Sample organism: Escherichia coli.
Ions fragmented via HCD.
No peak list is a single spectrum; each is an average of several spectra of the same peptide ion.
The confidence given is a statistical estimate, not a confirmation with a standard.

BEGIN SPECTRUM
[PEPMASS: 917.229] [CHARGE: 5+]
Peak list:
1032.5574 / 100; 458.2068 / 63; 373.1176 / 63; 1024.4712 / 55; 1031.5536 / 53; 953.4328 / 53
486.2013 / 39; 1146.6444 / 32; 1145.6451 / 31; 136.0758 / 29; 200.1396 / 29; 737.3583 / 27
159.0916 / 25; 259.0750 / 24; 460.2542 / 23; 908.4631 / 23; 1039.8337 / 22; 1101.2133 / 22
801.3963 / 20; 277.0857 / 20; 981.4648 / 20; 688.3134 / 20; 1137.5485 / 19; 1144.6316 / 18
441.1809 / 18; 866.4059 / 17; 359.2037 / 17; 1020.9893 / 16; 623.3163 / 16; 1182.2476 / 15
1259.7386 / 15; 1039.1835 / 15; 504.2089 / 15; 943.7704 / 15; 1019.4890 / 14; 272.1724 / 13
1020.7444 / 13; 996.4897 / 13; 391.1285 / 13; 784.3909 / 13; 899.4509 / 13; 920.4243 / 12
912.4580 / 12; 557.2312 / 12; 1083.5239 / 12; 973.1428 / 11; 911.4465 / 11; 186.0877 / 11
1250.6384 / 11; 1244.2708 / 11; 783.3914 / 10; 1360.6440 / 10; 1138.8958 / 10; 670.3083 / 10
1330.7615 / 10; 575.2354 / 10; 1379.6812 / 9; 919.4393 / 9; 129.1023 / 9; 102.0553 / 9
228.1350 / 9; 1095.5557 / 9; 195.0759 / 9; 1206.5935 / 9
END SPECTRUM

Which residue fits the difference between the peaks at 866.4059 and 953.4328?
The two peaks differ by 87.0269; this matches serine (S), residue mass 87.0320.

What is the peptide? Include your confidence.
EM(+15.99)NIADYDAELWQAMEQEKVRQEEHIELIASENYTSPR 99%

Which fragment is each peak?
102.0553 → a1
136.0758 → imm(Y)
159.0916 → imm(W)
200.1396 → int(NI-CO)
228.1350 → int(NI)
259.0750 → b2-H2O
272.1724 → y2
277.0857 → b2
359.2037 → y3
373.1176 → b3-H2O
391.1285 → b3
460.2542 → y4
486.2013 → b4-H2O
504.2089 → b4
623.3163 → y5
737.3583 → y6
866.4059 → y7
953.4328 → y8
996.4897 → y25 3+
1024.4712 → y9
1039.1835 → y26 3+
1137.5485 → y10
1138.8958 → y28 3+
1250.6384 → y11
1379.6812 → y12